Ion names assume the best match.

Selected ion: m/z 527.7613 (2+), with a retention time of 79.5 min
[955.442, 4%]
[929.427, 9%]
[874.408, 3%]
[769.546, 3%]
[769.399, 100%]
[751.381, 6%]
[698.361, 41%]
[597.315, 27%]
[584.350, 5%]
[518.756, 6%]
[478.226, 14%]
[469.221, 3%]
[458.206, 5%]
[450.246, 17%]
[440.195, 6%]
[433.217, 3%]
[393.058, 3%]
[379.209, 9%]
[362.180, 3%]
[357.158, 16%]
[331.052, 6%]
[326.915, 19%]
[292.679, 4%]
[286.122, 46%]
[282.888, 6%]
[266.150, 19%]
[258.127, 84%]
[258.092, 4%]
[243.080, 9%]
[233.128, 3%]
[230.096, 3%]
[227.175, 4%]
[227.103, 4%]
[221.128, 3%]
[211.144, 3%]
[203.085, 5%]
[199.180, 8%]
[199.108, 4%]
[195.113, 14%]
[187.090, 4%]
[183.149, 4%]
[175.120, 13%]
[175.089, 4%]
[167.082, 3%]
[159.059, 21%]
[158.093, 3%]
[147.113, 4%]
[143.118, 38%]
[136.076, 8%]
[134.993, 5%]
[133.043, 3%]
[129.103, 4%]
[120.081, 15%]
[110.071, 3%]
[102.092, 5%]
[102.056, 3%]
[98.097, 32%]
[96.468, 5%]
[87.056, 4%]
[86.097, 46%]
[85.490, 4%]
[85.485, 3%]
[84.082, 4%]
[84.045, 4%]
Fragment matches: y1+ +R = 175.120 | y3+ +GF = 379.209 | y4+ +A = 450.246 | y5+ +F = 597.315 | y6+ +T = 698.361 | y7+ +A = 769.399 | y8+ +C(+57.02) = 929.427 | b2+ +(+26.02)-VC(+57.02) = 286.122 | b3+ +A = 357.158 | b4+ +T = 458.206 | y1-NH3+ = 158.093 | y3-NH3+ = 362.180 | y4-NH3+ = 433.217 | b4-H2O+ = 440.195 | a1+ = 98.097 | a2+ = 258.127 | precursor-H2O++ = 518.756 | immonium F = 120.081 | immonium C(cam) = 133.043
Candidate peptides:
* (+26.02)-VC(+57.02)ATFAGFR [90%]
Modifications: an acetaldehyde adduct on the N-terminus and carbamidomethylation on C2
Error: +1.4 ppm
Explained intensity: 57%
Cleavages seen: 7 of 8
Taxon: Pristionchus pacificus

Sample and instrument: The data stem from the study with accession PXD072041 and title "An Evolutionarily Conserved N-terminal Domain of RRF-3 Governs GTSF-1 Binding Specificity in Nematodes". Species in the dataset: Caenorhabditis briggsae and Pristionchus pacificus. Recorded for this sample: material: whole animals (gravid adults); genotype: wild type; treatment: IgG control (rabbit IgG); time: adult; extract: immunoprecipitation. Protease: trypsin. Acquisition: HCD on Q Exactive Plus.